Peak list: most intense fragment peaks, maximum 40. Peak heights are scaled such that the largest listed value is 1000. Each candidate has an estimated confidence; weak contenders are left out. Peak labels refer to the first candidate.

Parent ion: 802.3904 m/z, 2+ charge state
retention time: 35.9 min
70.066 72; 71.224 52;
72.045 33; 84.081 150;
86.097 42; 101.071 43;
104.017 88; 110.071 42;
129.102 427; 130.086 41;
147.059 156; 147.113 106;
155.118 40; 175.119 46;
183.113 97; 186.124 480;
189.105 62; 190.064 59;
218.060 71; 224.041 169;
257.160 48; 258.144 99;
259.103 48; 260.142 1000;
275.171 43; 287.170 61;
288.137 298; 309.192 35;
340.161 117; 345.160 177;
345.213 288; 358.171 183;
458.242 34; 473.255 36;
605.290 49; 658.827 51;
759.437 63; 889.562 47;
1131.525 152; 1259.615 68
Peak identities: 147.113 is y1 | 275.171 is y2 | 605.290 is y5 | 1131.525 is y11 | 1259.615 is y12 | 658.827 is y13^2+ | 288.137 is b2 | 345.160 is b3 | 473.255 is b4 | 129.102 is y1-H2O | 130.086 is y1-NH3 | 257.160 is y2-H2O | 258.144 is y2-NH3 | 147.059 is a1 | 260.142 is a2 | 186.124 is internal GK | 70.066 is imm(P) | 84.081 is imm(K-NH3) | 86.097 is imm(L/I) | 101.071 is imm(Q)
Proposed peptide: C(pam)IGKPGGSLDNSEQK
Assignment confidence: fairly confident
Elemental formula: C65H110N20O25S; Precursor error: -0.6 ppm; Matched intensity: 68%; Cleavages seen: 6 of 14; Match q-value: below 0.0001; Source protein: Mitochondrial import inner membrane translocase subunit Tim13 (TIMM13, Q9Y5L4); Residues: 50-64

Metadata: Sample from Homo sapiens. Conditions of this sample: strain: SH-SY5Y; material: cell lysate tryptic digest (pooled, untreated cells); treatment: none (unconverted control digest); dose: none. Digest: trypsin. Instrument: Q Exactive.